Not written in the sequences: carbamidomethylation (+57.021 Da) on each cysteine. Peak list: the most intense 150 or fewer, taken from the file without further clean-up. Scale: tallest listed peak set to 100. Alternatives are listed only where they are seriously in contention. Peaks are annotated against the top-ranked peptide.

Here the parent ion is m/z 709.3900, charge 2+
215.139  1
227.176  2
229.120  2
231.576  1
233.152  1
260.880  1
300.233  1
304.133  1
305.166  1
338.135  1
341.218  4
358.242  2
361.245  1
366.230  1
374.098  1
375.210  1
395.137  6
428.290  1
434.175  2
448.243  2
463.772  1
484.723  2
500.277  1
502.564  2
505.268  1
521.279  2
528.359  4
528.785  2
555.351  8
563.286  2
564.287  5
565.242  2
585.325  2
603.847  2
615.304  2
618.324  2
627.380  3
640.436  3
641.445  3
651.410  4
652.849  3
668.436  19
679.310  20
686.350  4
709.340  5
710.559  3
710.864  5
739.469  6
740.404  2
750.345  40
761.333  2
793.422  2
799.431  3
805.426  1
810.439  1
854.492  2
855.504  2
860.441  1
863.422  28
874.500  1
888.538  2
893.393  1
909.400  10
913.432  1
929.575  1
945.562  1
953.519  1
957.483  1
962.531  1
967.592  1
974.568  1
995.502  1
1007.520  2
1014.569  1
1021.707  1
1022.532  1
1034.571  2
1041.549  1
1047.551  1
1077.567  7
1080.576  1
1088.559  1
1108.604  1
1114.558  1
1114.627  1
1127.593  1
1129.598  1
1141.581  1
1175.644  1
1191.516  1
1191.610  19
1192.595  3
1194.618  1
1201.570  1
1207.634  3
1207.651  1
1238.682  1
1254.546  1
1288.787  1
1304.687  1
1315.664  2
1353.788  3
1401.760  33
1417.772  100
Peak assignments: 227.176: b2 | 229.120: internal-DL | 341.218: b3 | 434.175: y3-NH3 | 555.351: b4 | 564.287: y4 | 640.436: a5 | 651.410: b5-NH3 | 652.849: y10^2 | 668.436: b5 | 679.310: y5 | 686.350: y6-CH4SO | 739.469: b6 | 750.345: y6 | 799.431: y7-CH4SO | 854.492: b7 | 863.422: y7 | 967.592: b8 | 1077.567: y8 | 1114.627: b9 | 1191.610: y9 | 1304.687: y10 | 1417.772: parent
Shortlist:
1. LLNK[hydroxyisobutyryl]LADLM[Oxidation]ER (90%)
Mods: hydroxyisobutyrylation on K4 and oxidation on M9 | Chemical formula: C61H108N16O20S | Theoretical neutral mass: 1416.7647 Da | Explained intensity: 62% | Neutral mass: 1416.765 Da | Order taken from the database: E10-R11

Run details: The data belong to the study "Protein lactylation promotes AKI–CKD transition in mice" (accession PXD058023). The origin of the sample is Mus musculus. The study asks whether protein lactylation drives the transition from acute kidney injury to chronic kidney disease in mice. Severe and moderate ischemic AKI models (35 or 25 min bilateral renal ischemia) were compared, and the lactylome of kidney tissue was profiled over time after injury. Conditions of this sample: material: kidney. Digestion was done with trypsin. The measurements were made on timsTOF Pro. Fragment peaks have been charge-reduced to 1+ wherever their charge could be determined.